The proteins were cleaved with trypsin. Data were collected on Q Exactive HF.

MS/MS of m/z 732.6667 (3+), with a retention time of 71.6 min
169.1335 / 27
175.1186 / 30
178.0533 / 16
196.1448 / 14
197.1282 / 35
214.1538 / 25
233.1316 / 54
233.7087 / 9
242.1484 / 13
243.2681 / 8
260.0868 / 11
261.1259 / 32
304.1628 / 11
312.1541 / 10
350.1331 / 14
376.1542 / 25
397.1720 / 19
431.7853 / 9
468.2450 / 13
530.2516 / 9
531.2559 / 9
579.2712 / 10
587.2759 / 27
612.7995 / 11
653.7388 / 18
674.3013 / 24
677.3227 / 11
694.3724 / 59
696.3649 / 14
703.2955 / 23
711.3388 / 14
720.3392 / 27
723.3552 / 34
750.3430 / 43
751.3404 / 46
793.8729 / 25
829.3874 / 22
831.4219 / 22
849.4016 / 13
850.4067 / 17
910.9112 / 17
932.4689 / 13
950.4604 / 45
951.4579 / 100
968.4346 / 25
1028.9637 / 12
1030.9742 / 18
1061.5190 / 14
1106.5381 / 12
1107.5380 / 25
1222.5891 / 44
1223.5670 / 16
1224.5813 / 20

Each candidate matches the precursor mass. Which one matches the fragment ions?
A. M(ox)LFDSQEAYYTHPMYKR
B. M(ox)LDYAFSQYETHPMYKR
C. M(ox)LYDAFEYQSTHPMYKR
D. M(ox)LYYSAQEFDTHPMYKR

Option B: M(ox)LDYAFSQYETHPMYKR.

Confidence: secure, 99%
Fragment assignments: 175.1186 -> y1 | 197.1282 -> b2-CH4SO | 233.1316 -> a2 | 261.1259 -> b2 | 312.1541 -> b3-CH4SO | 350.1331 -> int(DYA) | 376.1542 -> b3 | 531.2559 -> y8 2+ | 612.7995 -> y9 2+ | 694.3724 -> y5 | 711.3388 -> y11-H2O 2+ | 720.3392 -> y11 2+ | 793.8729 -> y12 2+ | 829.3874 -> y13 2+ | 831.4219 -> y6 | 910.9112 -> y14 2+ | 932.4689 -> y7 | 968.4346 -> y15 2+ | 1061.5190 -> y8 | 1224.5813 -> y9
Apparently also in the isolation window: QLDGVTVYGPEER, charge 2, m/z 731.86; its peaks: 242.1484 -> b2 | 304.1628 -> y2 | 530.2516 -> y4 | 587.2759 -> y5 | 750.3430 -> y6 | 950.4604 -> y8 | 1106.5381 -> y10